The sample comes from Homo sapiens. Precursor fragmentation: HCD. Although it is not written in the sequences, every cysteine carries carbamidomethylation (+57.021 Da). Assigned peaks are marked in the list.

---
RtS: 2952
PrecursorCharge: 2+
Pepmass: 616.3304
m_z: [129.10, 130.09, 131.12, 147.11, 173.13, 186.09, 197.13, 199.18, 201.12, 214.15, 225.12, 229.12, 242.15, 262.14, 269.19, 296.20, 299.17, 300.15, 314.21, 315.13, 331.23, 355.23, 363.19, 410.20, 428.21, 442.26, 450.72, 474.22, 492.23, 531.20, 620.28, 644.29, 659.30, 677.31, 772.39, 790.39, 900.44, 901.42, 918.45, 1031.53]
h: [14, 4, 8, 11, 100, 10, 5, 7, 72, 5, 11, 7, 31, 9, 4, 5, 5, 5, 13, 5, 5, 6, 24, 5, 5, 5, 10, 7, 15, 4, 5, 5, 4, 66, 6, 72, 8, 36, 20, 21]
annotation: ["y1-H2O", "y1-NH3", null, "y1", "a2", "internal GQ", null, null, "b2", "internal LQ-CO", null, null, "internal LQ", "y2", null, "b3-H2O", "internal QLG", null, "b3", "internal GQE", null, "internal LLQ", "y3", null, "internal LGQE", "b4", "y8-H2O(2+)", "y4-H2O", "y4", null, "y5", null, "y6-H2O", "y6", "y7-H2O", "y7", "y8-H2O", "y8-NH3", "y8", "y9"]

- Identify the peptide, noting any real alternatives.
  SLLQLGQETDK (confidence 99%)

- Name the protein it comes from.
  Nck-associated protein 1-like (NCKAP1L, P55160), residues 1066 to 1076.

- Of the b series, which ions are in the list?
  b2, b3 and b4.